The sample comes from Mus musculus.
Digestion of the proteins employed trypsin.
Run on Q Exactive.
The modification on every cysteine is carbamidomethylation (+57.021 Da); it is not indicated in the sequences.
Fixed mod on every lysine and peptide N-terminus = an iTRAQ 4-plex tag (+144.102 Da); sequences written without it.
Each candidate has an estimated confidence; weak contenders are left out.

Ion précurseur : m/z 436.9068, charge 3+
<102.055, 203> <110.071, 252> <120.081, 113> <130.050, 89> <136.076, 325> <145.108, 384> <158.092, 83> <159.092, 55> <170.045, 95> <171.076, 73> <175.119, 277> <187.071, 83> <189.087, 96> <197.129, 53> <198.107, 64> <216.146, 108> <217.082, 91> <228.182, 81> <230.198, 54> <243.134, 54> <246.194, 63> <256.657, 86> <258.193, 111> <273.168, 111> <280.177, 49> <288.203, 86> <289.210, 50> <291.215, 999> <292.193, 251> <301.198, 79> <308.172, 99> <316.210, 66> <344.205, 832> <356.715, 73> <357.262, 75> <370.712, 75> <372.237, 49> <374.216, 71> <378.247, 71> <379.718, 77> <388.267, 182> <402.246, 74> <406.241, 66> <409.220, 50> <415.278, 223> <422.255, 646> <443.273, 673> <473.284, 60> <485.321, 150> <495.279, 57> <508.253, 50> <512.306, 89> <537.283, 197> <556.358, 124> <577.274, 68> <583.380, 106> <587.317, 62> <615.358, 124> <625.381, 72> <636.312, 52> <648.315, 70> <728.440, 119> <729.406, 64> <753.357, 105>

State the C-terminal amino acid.
K, lysine.

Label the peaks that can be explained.
y1+ +K = 291.215, y2+ +M = 422.255, y3+ +D = 537.283, y5+ +SE = 753.357, b1+ +A = 216.146, b2+ +Q = 344.205, b3+ +V = 443.273, b4+ +I = 556.358, y4-H2O+ = 648.315, b5-H2O+ = 625.381, a2+ = 316.210, a3+ = 415.278, internal SE-CO = 189.087, internal SE = 217.082, imm. E = 102.055, whole tag = 145.108

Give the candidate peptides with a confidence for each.
AQVISEDMK
Confidence: high, 99%

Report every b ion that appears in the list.
b1, b2, b3 and b4.

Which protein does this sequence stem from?
SPEM family member 3 (Spem3, A0A1B0GT45), residues 1123 to 1131.

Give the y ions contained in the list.
y1, y2, y3 and y5.